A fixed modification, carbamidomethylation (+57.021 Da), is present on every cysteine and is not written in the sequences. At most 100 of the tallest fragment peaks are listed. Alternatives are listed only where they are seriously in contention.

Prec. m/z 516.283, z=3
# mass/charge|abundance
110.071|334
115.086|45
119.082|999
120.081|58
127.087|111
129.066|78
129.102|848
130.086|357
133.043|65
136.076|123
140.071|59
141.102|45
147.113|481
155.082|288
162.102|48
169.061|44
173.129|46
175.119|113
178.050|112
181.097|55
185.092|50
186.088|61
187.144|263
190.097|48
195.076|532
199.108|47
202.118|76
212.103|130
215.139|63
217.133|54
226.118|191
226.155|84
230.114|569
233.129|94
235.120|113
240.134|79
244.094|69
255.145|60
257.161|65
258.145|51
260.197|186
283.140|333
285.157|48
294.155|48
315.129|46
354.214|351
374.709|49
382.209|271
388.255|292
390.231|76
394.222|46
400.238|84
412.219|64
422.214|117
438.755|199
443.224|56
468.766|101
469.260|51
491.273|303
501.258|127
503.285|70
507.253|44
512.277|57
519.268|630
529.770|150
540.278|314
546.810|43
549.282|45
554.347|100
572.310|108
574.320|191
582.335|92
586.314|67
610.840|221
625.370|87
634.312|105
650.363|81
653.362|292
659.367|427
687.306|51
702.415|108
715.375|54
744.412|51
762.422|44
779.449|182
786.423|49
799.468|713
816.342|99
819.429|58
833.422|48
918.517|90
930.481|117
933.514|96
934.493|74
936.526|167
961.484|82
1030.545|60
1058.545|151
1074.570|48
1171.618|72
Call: TQPGAGVHPKADGALK
Estimated confidence: 99%
Mods: none
Chemical formula: C67H111N21O21
Calculated monoisotopic mass: 1545.8263 Da
Explained intensity: 50%
Observed mass: 1545.827 Da
Peak annotations: y1-H2O (129.10), y8 (799.47), internal-PGAGVH (519.27), b2 (230.11), y1 (147.11), y14 2+ (659.37), y1-NH3 (130.09), imm H (110.07), internal-QPG (283.14), internal-PKADGA (540.28), y4 (388.26), internal-PGAGV (382.21), y13 2+ (610.84), y6 (574.32), internal-PGA (226.12), y2 (260.20), y9 (936.53), b2-H2O (212.10), y7 (702.42), y9 2+ (468.77), y12 2+ (582.34), y9-H2O (918.52), y8 2+ (400.24), y14-H2O 2+ (650.36), a2 (202.12), y5 (503.29), internal-ADG (244.09), internal-PKAD (412.22), internal-GAG (186.09), internal-GAGV (285.16), internal-GVH (294.16), internal-ADGA (315.13), y11 2+ (546.81)

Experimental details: Fragment ions were generated by HCD. No biological sample was used; the peptides were synthesised.